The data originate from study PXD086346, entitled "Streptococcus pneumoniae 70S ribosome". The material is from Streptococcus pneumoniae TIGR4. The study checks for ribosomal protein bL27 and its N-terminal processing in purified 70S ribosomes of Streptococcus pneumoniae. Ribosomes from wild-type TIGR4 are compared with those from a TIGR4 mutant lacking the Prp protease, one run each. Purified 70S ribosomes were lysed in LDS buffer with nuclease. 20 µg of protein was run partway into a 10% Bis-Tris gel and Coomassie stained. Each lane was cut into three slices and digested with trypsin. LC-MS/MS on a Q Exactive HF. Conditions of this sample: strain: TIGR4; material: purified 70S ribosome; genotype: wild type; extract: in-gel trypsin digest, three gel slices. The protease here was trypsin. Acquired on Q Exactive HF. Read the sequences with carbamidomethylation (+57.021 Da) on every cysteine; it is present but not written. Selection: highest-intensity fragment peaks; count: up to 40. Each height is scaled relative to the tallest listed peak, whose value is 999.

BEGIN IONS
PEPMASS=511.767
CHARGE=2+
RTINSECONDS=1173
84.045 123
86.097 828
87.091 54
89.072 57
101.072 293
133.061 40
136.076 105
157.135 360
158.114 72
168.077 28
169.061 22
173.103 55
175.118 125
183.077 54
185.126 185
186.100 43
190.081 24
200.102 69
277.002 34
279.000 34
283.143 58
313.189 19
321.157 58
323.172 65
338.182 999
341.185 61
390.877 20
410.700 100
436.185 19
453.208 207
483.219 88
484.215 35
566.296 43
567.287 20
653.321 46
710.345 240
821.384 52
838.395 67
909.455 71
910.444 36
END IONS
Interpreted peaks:
- 84.045: imm Q-NH3
- 86.097: imm L/I
- 101.072: imm Q
- 136.076: imm Y
- 157.135: a2
- 175.118: y1
- 185.126: b2
- 200.102: int(AQ)
- 313.189: b3
- 321.157: y2-NH3
- 338.182: y2
- 410.700: y7-H2O^2
- 436.185: y3-NH3
- 453.208: y3
- 566.296: y4
- 653.321: y5
- 710.345: y6
- 821.384: y7-NH3
- 838.395: y7
- 909.455: y8
What it could be:
* IAQGSIDYR, probability 99%
Modified residues: none; Elemental formula: C44H71N13O15; Calculated mass: 1021.5193 Da; Share of listed intensity explained: 82%; Backbone bonds with an ion: 8 of 8; Source protein: Oligopeptide transport ATP-binding protein AmiE (amiE, P0A2U8); Taxon: Streptococcus pneumoniae; Precursor neutral mass: 1021.519 Da; Order not fixed by the main ion series: none